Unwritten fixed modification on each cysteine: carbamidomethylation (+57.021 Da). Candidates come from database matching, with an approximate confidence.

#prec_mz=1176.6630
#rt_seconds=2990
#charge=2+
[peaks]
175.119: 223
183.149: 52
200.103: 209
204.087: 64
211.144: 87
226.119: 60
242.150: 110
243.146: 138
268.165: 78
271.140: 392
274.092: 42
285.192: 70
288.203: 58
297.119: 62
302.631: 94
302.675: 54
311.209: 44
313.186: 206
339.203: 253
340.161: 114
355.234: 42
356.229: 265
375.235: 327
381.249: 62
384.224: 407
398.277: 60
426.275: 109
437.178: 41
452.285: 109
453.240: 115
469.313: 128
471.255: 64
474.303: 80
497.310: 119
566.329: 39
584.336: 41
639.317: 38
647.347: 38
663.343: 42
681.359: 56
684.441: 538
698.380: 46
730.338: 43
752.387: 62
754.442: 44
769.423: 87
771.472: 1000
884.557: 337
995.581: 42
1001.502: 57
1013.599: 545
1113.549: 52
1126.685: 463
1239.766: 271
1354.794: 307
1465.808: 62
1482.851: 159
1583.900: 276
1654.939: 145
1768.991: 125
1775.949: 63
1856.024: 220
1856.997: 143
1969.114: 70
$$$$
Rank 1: AAGALLSNATQDIIEISPLVSLR, very high, 99%
Modified residues: none
Molecular formula: C103H178N28O34
Calculated monoisotopic mass: 2351.3060 Da
Matched intensity: 79%
Bond coverage: 19 of 22
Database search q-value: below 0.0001
Organism: Echinococcus multilocularis
Neutral mass: 2351.311 Da
Assigned peaks: 175.119: y1 | 288.203: y2 | 375.235: y3 | 474.303: y4 | 684.441: y6 | 771.472: y7 | 884.557: y8 | 1013.599: y9 | 1126.685: y10 | 1239.766: y11 | 1354.794: y12 | 1482.851: y13 | 1583.900: y14 | 1654.939: y15 | 1768.991: y16 | 1856.024: y17 | 200.103: b3 | 271.140: b4 | 384.224: b5 | 497.310: b6 | 584.336: b7 | 698.380: b8 | 769.423: b9 | 1113.549: b12 | 754.442: y7-17 | 995.581: y9-18 | 566.329: b7-18 | 681.359: b8-17 | 752.387: b9-17 | 243.146: a4 | 356.229: a5 | 469.313: a6 | 183.149: int. PL-28 | 211.144: int. PL | 242.150: int. GAL | 313.186: int. AGAL | 355.234: int. GALL

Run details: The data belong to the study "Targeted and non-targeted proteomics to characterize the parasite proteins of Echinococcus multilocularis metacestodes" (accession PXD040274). The biological source of the sample is Echinococcus multilocularis. Experimental condition: material: metacestode vesicle tissue; method: nanoLC C18, Q Exactive, data-dependent label-free. The enzyme used for digestion was trypsin. The technique used to fragment the peptides was HCD.